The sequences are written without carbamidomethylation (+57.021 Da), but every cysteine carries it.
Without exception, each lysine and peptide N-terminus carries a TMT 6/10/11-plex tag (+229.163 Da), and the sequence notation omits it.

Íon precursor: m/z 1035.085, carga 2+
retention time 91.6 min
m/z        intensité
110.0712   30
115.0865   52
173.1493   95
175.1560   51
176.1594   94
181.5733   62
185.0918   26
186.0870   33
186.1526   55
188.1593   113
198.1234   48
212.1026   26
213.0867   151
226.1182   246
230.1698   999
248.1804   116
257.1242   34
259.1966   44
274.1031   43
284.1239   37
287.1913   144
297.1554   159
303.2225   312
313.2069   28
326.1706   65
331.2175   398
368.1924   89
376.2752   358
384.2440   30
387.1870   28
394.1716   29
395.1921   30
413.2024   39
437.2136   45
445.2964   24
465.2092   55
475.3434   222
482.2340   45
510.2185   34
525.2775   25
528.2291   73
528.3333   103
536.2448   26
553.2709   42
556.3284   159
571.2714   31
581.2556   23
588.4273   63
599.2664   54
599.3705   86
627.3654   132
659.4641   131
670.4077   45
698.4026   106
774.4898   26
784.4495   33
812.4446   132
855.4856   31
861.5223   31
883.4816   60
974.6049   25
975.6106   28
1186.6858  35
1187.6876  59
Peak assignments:
| m/z | ion |
|---|---|
| 376.2752 | y1 |
| 475.3434 | y2 |
| 588.4273 | y3 |
| 659.4641 | y4 |
| 774.4898 | y5 |
| 861.5223 | y6 |
| 974.6049 | y7 |
| 1186.6858 | y9 |
| 331.2175 | b1 |
| 556.3284 | b3 |
| 627.3654 | b4 |
| 698.4026 | b5 |
| 812.4446 | b6 |
| 883.4816 | b7 |
| 303.2225 | a1 |
| 528.3333 | a3 |
| 599.3705 | a4 |
| 670.4077 | a5 |
| 784.4495 | a6 |
| 855.4856 | a7 |
| 257.1242 | internal-AAN |
| 274.1031 | internal-SDA |
| 284.1239 | internal-APD |
| 297.1554 | internal-PQA |
| 326.1706 | internal-PDL |
| 368.1924 | internal-PQAA |
| 387.1870 | internal-LSDA |
| 413.2024 | internal-PDLS |
| 482.2340 | internal-PQAAN |
| 528.2291 | internal-PDLSD |
| 553.2709 | internal-PQAANA |
| 599.2664 | internal-PDLSDA |
| 230.1698 | whole tag |
| 975.6106 | y7 M+1 |
Peptide: TPQAANAPDLSDAIVK
Match confidence: 99%
Formula: C85[13C]8H155N21[15N]2O29
Matched intensity: 70%
Bond coverage: 13 of 15
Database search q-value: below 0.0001
Protein's organism: Mus musculus
Precursor neutral mass: 2068.155 Da

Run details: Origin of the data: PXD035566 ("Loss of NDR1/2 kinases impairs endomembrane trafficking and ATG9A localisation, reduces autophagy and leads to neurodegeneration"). Derived from Mus musculus. Sample conditions: strain: C57BL/6J background; material: hippocampus; time: postnatal day 20; extract: total proteome (phospho-enrichment flow-through), high-pH reversed-phase fraction; tmt mix: 5 control and 5 Ndr1/2 double knockout hippocampi; fraction: high-pH fraction 4. Proteins were cut into peptides with trypsin. These are HCD spectra acquired on Orbitrap Eclipse.